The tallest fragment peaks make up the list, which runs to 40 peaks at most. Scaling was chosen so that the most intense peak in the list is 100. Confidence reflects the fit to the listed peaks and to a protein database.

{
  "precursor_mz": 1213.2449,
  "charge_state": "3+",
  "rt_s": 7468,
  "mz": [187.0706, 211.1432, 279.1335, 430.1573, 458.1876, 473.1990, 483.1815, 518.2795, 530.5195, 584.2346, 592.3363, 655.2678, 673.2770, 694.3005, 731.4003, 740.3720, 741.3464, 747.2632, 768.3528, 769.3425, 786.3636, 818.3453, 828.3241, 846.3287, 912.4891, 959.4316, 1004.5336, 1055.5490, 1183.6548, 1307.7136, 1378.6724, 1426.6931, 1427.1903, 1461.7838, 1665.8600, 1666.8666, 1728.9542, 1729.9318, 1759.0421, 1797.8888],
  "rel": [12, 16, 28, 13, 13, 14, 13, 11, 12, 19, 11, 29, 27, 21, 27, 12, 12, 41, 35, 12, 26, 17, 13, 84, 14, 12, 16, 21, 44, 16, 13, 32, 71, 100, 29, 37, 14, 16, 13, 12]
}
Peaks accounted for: 279.1335 y2; 912.4891 y8; 1307.7136 y12; 1461.7838 y14; 731.4003 y14++; 1665.8600 y16; 1426.6931 y27++; 473.1990 b6; 673.2770 b8; 786.3636 b9; 584.2346 b7-H2O; 655.2678 b8-H2O; 768.3528 b9-H2O; 187.0706 internal EG; 211.1432 internal LP; 458.1876 internal PSGSE; 1427.1903 y27++ iso1; 1666.8666 y16 iso1
Peptide candidates:
1) ATEGGGEALPSGSEC[Carbamidomethyl]EVPLMGFPGPGLQSPLHAKPY - low, 60%
2) anything else - low, 40%
Precursor neutral mass: 3636.713 Da

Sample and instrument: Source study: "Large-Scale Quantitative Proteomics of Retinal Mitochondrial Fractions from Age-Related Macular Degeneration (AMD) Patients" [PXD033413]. In terms of species, the sample is from Homo sapiens. Experimental condition: material: retinal pigment epithelium, organelle-enriched fraction; clinical group: no AMD (Minnesota Grading System stage 1). The peptides result from digestion with trypsin. The peptides were measured on Orbitrap Fusion Lumos.